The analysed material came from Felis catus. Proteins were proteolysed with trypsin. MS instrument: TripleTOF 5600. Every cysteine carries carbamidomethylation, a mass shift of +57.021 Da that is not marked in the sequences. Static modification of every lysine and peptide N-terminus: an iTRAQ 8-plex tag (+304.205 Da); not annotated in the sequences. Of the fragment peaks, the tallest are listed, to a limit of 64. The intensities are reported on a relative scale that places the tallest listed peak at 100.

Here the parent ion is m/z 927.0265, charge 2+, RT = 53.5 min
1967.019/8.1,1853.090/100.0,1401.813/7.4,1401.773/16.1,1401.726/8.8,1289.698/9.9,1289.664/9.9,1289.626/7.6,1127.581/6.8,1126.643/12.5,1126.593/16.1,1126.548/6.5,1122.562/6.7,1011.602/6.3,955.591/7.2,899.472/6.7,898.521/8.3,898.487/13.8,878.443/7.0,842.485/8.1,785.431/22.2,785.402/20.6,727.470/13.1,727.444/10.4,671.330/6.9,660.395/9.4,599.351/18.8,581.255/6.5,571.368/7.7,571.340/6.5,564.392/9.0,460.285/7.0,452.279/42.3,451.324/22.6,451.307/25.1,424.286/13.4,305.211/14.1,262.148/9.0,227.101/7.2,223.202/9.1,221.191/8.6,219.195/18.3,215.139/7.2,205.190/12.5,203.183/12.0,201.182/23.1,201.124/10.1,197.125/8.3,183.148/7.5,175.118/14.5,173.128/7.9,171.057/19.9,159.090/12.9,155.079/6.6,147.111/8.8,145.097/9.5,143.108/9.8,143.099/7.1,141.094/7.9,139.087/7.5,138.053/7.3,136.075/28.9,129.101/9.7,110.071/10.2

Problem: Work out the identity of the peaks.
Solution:
- 451.324: y1
- 564.392: y2
- 727.470: y3
- 842.485: y4
- 955.591: y5
- 1401.773: y9
- 452.279: b1
- 599.351: b2
- 785.402: b4
- 898.487: b5
- 1126.593: b7
- 1289.664: b8
- 424.286: a1
- 571.340: a2
- 136.075: immonium Y
- 305.211: tag ion

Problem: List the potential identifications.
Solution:
1. FFADLLDYIK 90%